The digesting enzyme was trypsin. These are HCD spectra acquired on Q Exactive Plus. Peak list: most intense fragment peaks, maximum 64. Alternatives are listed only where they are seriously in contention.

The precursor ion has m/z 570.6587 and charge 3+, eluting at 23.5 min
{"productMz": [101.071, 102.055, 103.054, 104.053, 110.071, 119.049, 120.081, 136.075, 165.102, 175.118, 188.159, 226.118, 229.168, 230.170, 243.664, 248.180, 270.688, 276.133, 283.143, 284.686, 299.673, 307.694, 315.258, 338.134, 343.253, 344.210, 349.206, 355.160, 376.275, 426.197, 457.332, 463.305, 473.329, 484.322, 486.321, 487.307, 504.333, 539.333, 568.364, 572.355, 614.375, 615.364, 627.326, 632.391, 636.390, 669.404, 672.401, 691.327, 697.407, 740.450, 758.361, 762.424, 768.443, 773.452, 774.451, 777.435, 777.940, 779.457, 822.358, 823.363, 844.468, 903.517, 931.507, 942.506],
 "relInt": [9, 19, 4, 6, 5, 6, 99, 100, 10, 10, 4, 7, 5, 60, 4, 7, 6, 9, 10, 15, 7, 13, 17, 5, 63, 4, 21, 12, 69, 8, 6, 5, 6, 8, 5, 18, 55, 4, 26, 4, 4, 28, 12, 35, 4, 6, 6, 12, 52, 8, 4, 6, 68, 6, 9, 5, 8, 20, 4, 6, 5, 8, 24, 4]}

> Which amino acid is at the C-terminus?
That is lysine (K).

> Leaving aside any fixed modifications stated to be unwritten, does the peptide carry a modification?
Yes, record a TMT 6/10/11-plex tag on the N-terminus and a TMT 6/10/11-plex tag on K10.

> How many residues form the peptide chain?
10 residues.

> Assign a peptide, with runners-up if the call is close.
(tmt)-IPQEAYFQQK(tmt) (0.99)

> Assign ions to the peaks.
136.075 immonium Y; 120.081 immonium F; 376.275 y1; 768.443 b5; 343.253 b1; 230.170 whole tag; 504.333 y2; 697.407 b4; 632.391 y3; 615.364 y3-NH3; 568.364 b3; 931.507 b6; 779.457 y4; 102.055 immonium E; 487.307 y2-NH3; 315.258 a1; 355.160 PQE internal; 627.326 y8-NH3 2+; 101.071 immonium Q; 276.133 FQ internal; 740.450 a5; 903.517 a6; 426.197 PQEA internal; 226.118 PQ internal; 486.321 y2-H2O